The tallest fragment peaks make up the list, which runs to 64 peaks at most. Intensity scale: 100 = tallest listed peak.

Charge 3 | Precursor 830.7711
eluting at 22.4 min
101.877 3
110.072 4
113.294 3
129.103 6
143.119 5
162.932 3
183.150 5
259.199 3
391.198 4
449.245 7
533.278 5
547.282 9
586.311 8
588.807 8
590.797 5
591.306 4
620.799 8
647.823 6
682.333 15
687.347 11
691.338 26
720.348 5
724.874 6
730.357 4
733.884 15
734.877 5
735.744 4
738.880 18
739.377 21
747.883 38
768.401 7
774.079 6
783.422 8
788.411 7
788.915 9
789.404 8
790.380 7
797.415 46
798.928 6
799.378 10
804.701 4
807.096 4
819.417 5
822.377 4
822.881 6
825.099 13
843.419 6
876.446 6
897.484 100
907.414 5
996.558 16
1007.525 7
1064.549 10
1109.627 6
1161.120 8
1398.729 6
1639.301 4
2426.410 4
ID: RKWDQELHSNSLVPIASPQER, 0.90
Modifications: none; Chemical formula: C108H172N34O34; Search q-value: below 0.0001; Stretches of unproven order: R1-D4, Q5-E6, L7-H8, P14-I15, A16-R21
Fragment ions: y_8 (897.48) | b_13^2+ (797.42) | b_12^2+ (747.88) | b_11^2+ (691.34) | b_12-NH3^2+ (739.38) | b_12-H2O^2+ (738.88) | y_9 (996.56) | b_11-H2O^2+ (682.33) | parent-NH3^3+ (825.10) | y_6 (687.35) | b_13-NH3^2+ (788.92) | b_8^2+ (547.28) | b_4 (586.31) | b_13-H2O^2+ (788.41) | y_8^2+ (449.25) | b_10^2+ (647.82) | b_6 (843.42) | y_10 (1109.63) | b_9^2+ (590.80) | Imm-H (110.07)

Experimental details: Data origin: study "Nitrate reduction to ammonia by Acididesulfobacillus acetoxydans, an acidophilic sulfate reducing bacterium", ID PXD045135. The biological source of the sample is Acididesulfobacillus acetoxydans. The sample: strain: DSM 29876; material: cells; medium: anoxic basal medium with glycerol and yeast extract; time: mid-exponential phase; treatment: nitrate as electron acceptor (20 mM nitrate). Protease used: trypsin. Run on Orbitrap Exploris 480, fragmented with HCD.